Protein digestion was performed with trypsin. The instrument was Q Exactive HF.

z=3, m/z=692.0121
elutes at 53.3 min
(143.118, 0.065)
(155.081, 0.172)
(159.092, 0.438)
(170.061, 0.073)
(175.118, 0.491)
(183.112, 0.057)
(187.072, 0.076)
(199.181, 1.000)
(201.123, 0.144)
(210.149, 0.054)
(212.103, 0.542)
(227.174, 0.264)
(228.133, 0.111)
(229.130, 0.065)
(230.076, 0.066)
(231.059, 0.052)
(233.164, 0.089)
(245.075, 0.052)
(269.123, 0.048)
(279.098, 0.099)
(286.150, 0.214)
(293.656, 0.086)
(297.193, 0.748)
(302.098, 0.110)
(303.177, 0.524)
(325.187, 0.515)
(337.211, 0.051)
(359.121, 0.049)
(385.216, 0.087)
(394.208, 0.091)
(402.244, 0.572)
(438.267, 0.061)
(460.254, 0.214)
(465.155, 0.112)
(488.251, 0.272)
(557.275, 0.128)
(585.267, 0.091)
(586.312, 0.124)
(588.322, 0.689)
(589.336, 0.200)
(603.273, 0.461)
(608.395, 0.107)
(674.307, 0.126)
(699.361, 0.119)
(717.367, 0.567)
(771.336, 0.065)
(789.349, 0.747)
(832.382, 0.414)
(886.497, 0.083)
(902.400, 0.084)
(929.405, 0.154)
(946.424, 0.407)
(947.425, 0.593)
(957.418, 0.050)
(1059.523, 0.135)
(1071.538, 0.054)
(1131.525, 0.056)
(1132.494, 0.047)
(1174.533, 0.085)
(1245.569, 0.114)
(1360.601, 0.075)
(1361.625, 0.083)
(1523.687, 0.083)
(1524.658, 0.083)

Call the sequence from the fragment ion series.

The precursor sits at m/z 692.0121 with charge 3+, so the neutral mass is 2073.014 Da.

For the y series, read from the C-terminus and start from water plus a proton (19.018):
y1 175.118: +156.100 = R
y2 303.177: +128.059 = Q
y3 402.244: +99.067 = V
y4 588.322: +186.078 = W
y5 717.367: +129.045 = E
y6 832.382: +115.015 = D
y7 946.424: +114.042 = N
y8 1059.523: +113.099 = L/I
y9 1174.533: +115.010 = D
y10 1245.569: +71.036 = A
y11 1360.601: +115.032 = D
The last y ion falls 713.42 short of MH+, which corresponds to a gap, not read here

Series: b; read from: N-terminus; start: a proton (1.007):
b2 227.174: +226.167 = tentatively L/I + L/I
b? 438.267: +211.093 = a gap that fits N + P (order open)

Given the precursor mass, the b ion at 438.267 and the y ion at 1360.601 break bonds that are 276.16 apart: a gap that fits L/I + Y (order open)

Reading, N- to C-terminus: <226.167><211.093><276.16>DADLNDEWVQR (unresolved stretches are given as masses). Any L could be I.

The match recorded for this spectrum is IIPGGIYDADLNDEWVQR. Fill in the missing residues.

226.167 = II (calculated 226.168)
211.093 = PGG (calculated 211.096)
276.16 = IY (calculated 276.147)
Its calculated mass is 2073.017 Da, and the precursor gives 2073.014.

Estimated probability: 0.99
Fragment matches: 175.118 (y1+) | 303.177 (y2+) | 402.244 (y3+) | 588.322 (y4+) | 717.367 (y5+) | 832.382 (y6+) | 946.424 (y7+) | 1059.523 (y8+) | 1174.533 (y9+) | 1245.569 (y10+) | 1360.601 (y11+) | 1523.687 (y12+) | 227.174 (b2+) | 438.267 (b5+) | 286.150 (y2-NH3+) | 385.216 (y3-NH3+) | 699.361 (y5-H2O+) | 929.405 (y7-NH3+) | 199.181 (a2+) | 155.081 (internal PG) | 187.072 (internal DA) | 212.103 (internal PGG) | 228.133 (internal LN) | 230.076 (internal ND) | 245.075 (internal DE) | 279.098 (internal YD) | 302.098 (internal DAD) | 325.187 (internal IPGG) | 359.121 (internal NDE) | 465.155 (internal YDAD) | 488.251 (internal PGGIY) | 603.273 (internal PGGIYD) | 159.092 (imm W)